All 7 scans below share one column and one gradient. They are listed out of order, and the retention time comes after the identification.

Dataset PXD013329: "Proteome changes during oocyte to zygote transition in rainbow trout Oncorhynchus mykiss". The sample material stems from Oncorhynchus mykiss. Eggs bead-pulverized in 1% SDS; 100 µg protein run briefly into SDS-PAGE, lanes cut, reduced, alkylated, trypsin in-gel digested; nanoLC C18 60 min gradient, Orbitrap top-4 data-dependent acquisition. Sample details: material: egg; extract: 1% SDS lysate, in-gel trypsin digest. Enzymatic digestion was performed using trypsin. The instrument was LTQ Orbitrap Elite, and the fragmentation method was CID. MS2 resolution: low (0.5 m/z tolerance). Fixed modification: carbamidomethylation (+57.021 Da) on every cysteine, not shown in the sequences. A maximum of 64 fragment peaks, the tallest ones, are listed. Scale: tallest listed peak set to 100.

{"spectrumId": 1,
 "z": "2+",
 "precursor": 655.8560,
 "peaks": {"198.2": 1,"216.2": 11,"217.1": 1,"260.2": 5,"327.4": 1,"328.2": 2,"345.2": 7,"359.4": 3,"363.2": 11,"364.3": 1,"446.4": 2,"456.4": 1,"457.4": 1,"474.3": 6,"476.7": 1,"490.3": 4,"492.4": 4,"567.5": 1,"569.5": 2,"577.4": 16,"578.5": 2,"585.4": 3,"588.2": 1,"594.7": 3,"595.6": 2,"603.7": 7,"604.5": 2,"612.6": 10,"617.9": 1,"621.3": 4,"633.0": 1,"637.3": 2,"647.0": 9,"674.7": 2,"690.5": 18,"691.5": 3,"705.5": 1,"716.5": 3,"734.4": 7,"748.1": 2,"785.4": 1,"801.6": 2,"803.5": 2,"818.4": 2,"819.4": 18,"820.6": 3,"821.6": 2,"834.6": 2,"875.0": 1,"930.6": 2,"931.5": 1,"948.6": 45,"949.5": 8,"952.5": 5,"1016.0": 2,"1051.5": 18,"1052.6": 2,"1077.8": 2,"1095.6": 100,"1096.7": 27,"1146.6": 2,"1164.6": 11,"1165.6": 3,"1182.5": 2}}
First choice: SKFEELSMVLK
Assignment confidence: very strong, 99%
Fragment ions: {"216.2": "b2+", "260.2": "y2+", "345.2": "b3-H2O+", "359.4": "y3+", "363.2": "b3+", "364.3": "b3+ iso1", "474.3": "b4-H2O+", "490.3": "y4+", "492.4": "b4+", "577.4": "y5+", "578.5": "y5+ iso1", "612.6": "y10++", "621.3": "b5+", "647.0": "parent-H2O++", "690.5": "y6+", "691.5": "y6+ iso1", "716.5": "b6-H2O+", "734.4": "b6+", "819.4": "y7+", "820.6": "y7+ iso1", "930.6": "y8-H2O+", "948.6": "y8+", "949.5": "y8+ iso1", "952.5": "b8+", "1051.5": "b9+", "1052.6": "b9+ iso1", "1095.6": "y9+", "1096.7": "y9+ iso1", "1164.6": "b10+", "1165.6": "b10+ iso1"}
Retention time: 53.0 min

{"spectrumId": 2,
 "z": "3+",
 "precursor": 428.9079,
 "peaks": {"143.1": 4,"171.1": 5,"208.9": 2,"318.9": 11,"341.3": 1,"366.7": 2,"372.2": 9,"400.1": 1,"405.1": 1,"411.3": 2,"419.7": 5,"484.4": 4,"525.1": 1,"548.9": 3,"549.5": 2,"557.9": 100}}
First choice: AVFETVLNVHR
Assignment confidence: very strong, 99%
Fragment ions: {"143.1": "a2+", "171.1": "b2+", "419.7": "y7++", "484.4": "y8++", "548.9": "y9-H2O++", "557.9": "y9++"}
Retention time: 49.4 min

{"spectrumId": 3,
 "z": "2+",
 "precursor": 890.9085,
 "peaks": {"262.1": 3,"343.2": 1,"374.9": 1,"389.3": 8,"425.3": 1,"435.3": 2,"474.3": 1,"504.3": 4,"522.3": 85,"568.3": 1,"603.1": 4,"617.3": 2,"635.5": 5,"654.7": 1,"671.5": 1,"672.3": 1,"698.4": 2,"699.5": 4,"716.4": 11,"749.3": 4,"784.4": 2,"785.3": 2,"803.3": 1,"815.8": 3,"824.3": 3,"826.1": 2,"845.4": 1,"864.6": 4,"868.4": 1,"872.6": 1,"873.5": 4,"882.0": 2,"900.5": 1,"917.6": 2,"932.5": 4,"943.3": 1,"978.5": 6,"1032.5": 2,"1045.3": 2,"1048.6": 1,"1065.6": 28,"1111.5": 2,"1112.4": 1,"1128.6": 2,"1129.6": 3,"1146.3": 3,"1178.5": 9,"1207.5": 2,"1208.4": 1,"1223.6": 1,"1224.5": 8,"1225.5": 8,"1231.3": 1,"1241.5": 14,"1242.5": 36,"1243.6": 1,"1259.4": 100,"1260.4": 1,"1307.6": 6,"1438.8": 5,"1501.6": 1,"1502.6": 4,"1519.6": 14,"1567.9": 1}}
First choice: VNEMEISNDNLPYKD
Assignment confidence: very strong, 99%
Fragment ions: {"262.1": "y2+", "504.3": "y4-H2O+", "522.3": "y4+", "603.1": "b5+", "617.3": "y5-H2O+", "635.5": "y5+", "699.5": "b6-NH3+", "716.4": "b6+", "749.3": "y6+", "784.4": "y13++", "864.6": "y7+", "882.0": "parent-H2O++", "978.5": "y8+", "1032.5": "b9+", "1065.6": "y9+", "1129.6": "b10-NH3+", "1146.3": "b10+", "1178.5": "y10+", "1241.5": "b11-H2O+", "1242.5": "b11-NH3+", "1243.6": "b11-NH3+ iso1", "1259.4": "b11+", "1260.4": "b11+ iso1", "1307.6": "y11+", "1438.8": "y12+", "1502.6": "b13-NH3+", "1519.6": "b13+"}
Retention time: 48.2 min

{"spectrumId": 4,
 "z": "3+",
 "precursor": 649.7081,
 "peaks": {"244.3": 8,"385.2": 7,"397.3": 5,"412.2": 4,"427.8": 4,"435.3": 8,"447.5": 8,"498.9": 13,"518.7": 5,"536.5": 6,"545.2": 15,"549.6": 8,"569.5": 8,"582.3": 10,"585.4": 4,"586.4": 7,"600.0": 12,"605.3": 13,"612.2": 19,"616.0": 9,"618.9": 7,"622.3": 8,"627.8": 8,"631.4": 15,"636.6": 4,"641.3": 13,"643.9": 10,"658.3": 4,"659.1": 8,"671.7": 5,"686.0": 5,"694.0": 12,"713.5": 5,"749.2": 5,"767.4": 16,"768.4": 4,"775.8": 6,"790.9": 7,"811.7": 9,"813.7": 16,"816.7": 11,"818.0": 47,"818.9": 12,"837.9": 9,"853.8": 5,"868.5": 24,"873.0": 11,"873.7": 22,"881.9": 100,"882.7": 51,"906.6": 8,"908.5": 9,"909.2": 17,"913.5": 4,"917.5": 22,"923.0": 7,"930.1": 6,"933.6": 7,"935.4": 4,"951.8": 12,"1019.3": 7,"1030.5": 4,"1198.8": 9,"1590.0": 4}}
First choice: LAGATFQYVKPLLAAEVR
Assignment confidence: very strong, 99%
Fragment ions: {"385.2": "y3-H2O+", "498.9": "y9++", "545.2": "y5+", "569.5": "y15+++", "612.2": "y17+++", "636.6": "b12-H2O++", "641.3": "y6-NH3+", "643.9": "parent-H2O+++", "658.3": "y6+", "694.0": "y12++", "767.4": "y13++", "818.0": "y14++", "837.9": "b16++", "853.8": "y15++", "868.5": "y8+", "873.0": "y16-H2O++", "881.9": "y16++", "908.5": "y17-H2O++", "917.5": "y17++"}
Retention time: 59.2 min

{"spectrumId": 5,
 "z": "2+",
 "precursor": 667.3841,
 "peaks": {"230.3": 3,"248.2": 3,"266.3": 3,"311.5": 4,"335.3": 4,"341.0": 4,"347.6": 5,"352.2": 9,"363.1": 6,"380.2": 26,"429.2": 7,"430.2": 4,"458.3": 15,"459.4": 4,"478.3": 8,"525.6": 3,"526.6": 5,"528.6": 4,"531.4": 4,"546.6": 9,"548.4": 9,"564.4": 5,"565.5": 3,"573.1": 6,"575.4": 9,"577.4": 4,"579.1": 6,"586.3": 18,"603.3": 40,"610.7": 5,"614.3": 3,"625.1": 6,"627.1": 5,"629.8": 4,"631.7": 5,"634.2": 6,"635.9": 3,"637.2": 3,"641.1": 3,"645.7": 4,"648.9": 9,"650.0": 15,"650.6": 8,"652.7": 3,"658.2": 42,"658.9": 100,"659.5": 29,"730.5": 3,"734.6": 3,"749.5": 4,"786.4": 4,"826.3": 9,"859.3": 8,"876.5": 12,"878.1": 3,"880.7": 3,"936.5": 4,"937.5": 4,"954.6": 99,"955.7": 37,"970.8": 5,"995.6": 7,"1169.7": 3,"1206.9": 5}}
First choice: NAGHPASIKPITK
Assignment confidence: very strong, 99%
Fragment ions: {"248.2": "y2+", "352.2": "a4+", "363.1": "b4-NH3+", "380.2": "b4+", "458.3": "y4+", "459.4": "y4+ iso1", "546.6": "y10++", "548.4": "b6+", "586.3": "y5+", "658.2": "parent-H2O++", "876.5": "b9+", "954.6": "y9+", "955.7": "y9+ iso1", "1169.7": "b12-H2O+"}
Retention time: 35.4 min

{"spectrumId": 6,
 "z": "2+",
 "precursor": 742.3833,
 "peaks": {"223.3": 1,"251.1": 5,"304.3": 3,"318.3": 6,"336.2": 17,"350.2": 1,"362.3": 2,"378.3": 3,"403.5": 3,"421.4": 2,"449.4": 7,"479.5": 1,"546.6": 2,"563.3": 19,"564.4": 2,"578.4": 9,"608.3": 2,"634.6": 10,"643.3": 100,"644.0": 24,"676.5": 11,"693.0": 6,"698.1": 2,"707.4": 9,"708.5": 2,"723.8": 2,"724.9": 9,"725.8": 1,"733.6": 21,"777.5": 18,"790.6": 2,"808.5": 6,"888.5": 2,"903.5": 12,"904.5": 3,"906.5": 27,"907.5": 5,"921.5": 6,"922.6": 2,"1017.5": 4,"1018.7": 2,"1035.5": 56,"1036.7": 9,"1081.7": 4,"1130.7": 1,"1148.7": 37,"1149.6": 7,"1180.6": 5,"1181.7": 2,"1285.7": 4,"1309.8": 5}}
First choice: VVHLEETICVER
Assignment confidence: very strong, 99%
Fragment ions: {"304.3": "y2+", "318.3": "b3-H2O+", "336.2": "b3+", "403.5": "y3+", "449.4": "b4+", "563.3": "y4+", "564.4": "y4+ iso1", "578.4": "b5+", "634.6": "y10-H2O++", "643.3": "y10++", "676.5": "y5+", "693.0": "y11++", "707.4": "b6+", "708.5": "b6+ iso1", "733.6": "parent-H2O++", "777.5": "y6+", "790.6": "b7-H2O+", "808.5": "b7+", "888.5": "y7-H2O+", "903.5": "b8-H2O+", "904.5": "b8-H2O+ iso1", "906.5": "y7+", "907.5": "y7+ iso1", "921.5": "b8+", "922.6": "b8+ iso1", "1017.5": "y8-H2O+", "1018.7": "y8-H2O+ iso1", "1035.5": "y8+", "1036.7": "y8+ iso1", "1081.7": "b9+", "1148.7": "y9+", "1149.6": "y9+ iso1", "1180.6": "b10+", "1181.7": "b10+ iso1", "1285.7": "y10+", "1309.8": "b11+"}
Retention time: 45.0 min

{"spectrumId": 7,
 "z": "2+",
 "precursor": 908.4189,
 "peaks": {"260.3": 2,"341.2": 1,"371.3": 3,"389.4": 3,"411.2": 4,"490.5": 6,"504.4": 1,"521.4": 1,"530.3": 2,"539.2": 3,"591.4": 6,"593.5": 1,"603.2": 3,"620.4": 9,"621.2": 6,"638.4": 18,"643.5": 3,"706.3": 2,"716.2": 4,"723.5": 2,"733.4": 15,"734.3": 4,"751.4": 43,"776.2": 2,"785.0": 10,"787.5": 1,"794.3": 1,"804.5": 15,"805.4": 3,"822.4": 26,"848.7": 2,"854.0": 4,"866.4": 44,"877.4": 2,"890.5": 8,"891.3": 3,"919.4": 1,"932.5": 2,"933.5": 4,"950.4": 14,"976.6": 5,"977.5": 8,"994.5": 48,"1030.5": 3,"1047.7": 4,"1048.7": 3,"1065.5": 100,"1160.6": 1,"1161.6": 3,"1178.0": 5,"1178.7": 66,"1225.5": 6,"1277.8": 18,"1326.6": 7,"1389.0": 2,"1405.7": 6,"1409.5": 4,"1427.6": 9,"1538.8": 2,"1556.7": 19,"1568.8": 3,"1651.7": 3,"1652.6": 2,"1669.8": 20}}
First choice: SCYQVLAQDCTTELK
Assignment confidence: very strong, 99%
Fragment ions: {"260.3": "y2+", "371.3": "y3-H2O+", "389.4": "y3+", "411.2": "b3+", "490.5": "y4+", "539.2": "b4+", "591.4": "y5+", "620.4": "b5-H2O+", "638.4": "b5+", "723.5": "a6+", "733.4": "b6-H2O+ or y6-H2O+", "751.4": "y6+ or b6+", "785.0": "y13++", "804.5": "b7-H2O+", "822.4": "b7+", "866.4": "y7+", "932.5": "b8-H2O+", "933.5": "b8-NH3+", "950.4": "b8+", "976.6": "y8-H2O+", "977.5": "y8-NH3+", "994.5": "y8+", "1065.5": "y9+ or b9+", "1160.6": "y10-H2O+", "1161.6": "y10-NH3+", "1178.7": "y10+", "1225.5": "b10+", "1277.8": "y11+", "1326.6": "b11+", "1405.7": "y12+", "1409.5": "b12-H2O+", "1427.6": "b12+", "1556.7": "b13+", "1568.8": "y13+", "1651.7": "b14-H2O+", "1652.6": "b14-H2O+ iso1", "1669.8": "b14+"}
Retention time: 47.3 min